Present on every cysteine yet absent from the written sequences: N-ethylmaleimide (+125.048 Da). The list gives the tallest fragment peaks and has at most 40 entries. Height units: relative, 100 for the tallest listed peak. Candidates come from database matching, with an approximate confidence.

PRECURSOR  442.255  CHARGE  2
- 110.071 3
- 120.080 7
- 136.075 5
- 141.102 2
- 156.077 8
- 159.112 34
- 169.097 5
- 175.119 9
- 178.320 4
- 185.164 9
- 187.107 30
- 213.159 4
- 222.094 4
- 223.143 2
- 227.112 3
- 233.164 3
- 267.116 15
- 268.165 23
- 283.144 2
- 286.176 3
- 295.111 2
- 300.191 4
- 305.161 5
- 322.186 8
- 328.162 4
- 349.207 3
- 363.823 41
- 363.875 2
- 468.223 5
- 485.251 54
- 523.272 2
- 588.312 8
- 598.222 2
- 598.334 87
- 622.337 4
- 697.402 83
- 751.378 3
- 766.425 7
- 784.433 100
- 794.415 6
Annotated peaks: 120.08 -> imm. F | 136.08 -> imm. Y | 159.11 -> a2 | 169.10 -> b2-H2O | 175.12 -> y1 | 185.16 -> int. VL-CO | 187.11 -> b2 | 213.16 -> int. VL | 268.17 -> b3-H2O | 286.18 -> b3 | 300.19 -> int. SVL | 305.16 -> y2-NH3 | 322.19 -> y2 | 349.21 -> y5²⁺ | 468.22 -> y3-NH3 | 485.25 -> y3 | 598.33 -> y4 | 697.40 -> y5 | 766.43 -> y6-H2O | 784.43 -> y6
Match: VSVLYFR
Posterior probability: 0.99
Theoretical neutral mass: 882.4963 Da | Intensity explained: 80% | Bond coverage: 6 of 6 | Precursor neutral mass: 882.495 Da | Residues whose order the peaks leave open: none

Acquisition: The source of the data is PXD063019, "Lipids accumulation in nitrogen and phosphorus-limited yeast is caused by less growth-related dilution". The study covers Yarrowia lipolytica and Rhodotorula toruloides. The proteins underwent trypsin digestion. MS/MS fragmentation: HCD.